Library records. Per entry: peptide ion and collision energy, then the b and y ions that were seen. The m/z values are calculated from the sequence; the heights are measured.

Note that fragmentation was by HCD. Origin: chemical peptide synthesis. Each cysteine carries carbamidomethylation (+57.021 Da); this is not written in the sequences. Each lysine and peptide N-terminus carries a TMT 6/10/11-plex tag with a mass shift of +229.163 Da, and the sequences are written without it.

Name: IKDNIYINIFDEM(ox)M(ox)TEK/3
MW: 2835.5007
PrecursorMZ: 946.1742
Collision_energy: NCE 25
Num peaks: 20
376.2757 111 y1
408.2732 222 b3^2+
521.8367 111 b5^2+
603.3683 222 b6^2+
606.3660 222 y3
646.2910 111 y8^2+
659.9104 444 b7^2+
716.9318 666 b8^2+
753.4014 111 y4
773.4739 999 b9^2+
847.0081 444 b10^2+
900.4368 111 y5
904.5215 444 b11^2+
969.0428 333 b12^2+
1029.4794 111 y6
1042.5605 111 b13^2+
1116.0782 111 b14^2+
1144.5063 333 y7
1231.1234 111 b16^2+
1291.5747 333 y8

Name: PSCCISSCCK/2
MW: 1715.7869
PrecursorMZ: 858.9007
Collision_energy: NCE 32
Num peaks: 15
376.2757 430 y1
536.3064 280 y2
696.3370 280 y3
734.3163 400 b4
783.3691 599 y4
847.4004 539 b5
870.4011 999 y5
934.4324 370 b6
983.4852 250 y6
1021.4644 290 b7
1143.5157 400 y7
1181.4951 230 b8
1303.5465 390 y8
1341.5258 320 b9
1390.5785 290 y9

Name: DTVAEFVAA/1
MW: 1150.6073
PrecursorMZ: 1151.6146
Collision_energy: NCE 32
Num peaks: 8
345.1971 170 b1
446.2448 300 b2
545.3132 410 b3
616.3503 450 b4
745.3929 999 b5
892.4614 819 b6
991.5298 440 b7
1062.5669 180 b8

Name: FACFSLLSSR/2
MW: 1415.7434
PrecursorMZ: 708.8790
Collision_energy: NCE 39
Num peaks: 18
175.1190 999 y1
262.1510 170 y2
349.1830 210 y3
377.2386 899 b1
448.2757 420 b2
462.2671 130 y4
575.3511 70 y5
608.3064 490 b3
662.3832 190 y6
755.3748 250 b4
809.4516 190 y7
842.4068 649 b5
955.4909 450 b6
969.4822 250 y8
1040.5193 390 y9
1068.5750 170 b7
1155.6069 40 b8
1242.6390 120 b9

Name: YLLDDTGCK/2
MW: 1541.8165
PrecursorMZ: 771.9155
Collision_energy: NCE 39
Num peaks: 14
376.2757 949 y1
393.2336 999 b1
506.3176 679 b2
536.3064 80 y2
593.3278 340 y3
619.4017 210 b3
694.3755 589 y4
734.4286 589 b4
809.4025 430 y5
849.4556 490 b5
924.4294 340 y6
950.5032 120 b6
1037.5134 320 y7
1150.5975 250 y8